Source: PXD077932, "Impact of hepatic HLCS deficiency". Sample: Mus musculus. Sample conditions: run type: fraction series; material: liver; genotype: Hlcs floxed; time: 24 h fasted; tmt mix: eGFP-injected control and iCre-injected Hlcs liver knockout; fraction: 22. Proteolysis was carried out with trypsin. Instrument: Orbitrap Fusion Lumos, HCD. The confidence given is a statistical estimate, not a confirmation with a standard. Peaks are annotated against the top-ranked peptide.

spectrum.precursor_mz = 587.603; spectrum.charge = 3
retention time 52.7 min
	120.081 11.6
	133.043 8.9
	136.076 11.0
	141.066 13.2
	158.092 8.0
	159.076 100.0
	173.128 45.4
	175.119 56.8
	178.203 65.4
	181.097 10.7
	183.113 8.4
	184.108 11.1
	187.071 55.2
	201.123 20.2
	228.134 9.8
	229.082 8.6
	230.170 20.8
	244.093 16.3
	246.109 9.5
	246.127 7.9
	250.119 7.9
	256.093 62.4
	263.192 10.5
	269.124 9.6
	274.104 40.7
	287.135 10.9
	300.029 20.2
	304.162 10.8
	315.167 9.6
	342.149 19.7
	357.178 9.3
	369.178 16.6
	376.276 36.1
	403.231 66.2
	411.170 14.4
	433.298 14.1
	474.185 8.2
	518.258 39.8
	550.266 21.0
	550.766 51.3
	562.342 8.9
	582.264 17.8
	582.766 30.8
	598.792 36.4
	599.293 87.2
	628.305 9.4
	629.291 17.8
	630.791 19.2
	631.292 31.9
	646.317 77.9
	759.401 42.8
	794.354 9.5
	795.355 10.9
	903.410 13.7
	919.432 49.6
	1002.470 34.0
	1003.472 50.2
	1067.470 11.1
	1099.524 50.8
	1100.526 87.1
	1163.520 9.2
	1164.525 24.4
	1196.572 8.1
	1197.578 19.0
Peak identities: 175.12 = y1, 304.16 = y2, 403.23 = y3, 518.26 = y4, 646.32 = y5, 759.40 = y6, 919.43 = y7, 1163.52 = y9, 582.26 = y9(2+), 630.79 = y10(2+), 187.07 = b2, 274.10 = b3, 158.09 = y1-NH3, 287.14 = y2-NH3, 628.31 = y5-H2O, 629.29 = y5-NH3, 1002.47 = y8-CH4SO, 1099.52 = y9-CH4SO, 550.27 = y9-CH4SO(2+), 1196.57 = y10-CH4SO, 598.79 = y10-CH4SO(2+), 256.09 = b3-H2O, 369.18 = b4-H2O, 159.08 = a2, 246.11 = a3, 173.13 = int(SI-CO), 183.11 = int(SI-H2O), 201.12 = int(SI), 228.13 = int(IN), 244.09 = int(QD), 315.17 = int(SIN), 342.15 = int(PPM(+15.99)), 357.18 = int(LQD), 133.04 = immonium C(cam)
Sequences that fit:
1. DASINPPM(+15.99)C(+57.02)LQDVER: probable
2. DASINPP(+15.99)MC(+57.02)LQDVER: unlikely
The peaks do not settle the modification site.
Monoisotopic mass: 1759.7869 Da
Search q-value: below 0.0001
Protein match: Carboxylesterase 3A (Ces3a, Q63880)
Residues: 92-106
Observed mass: 1759.787 Da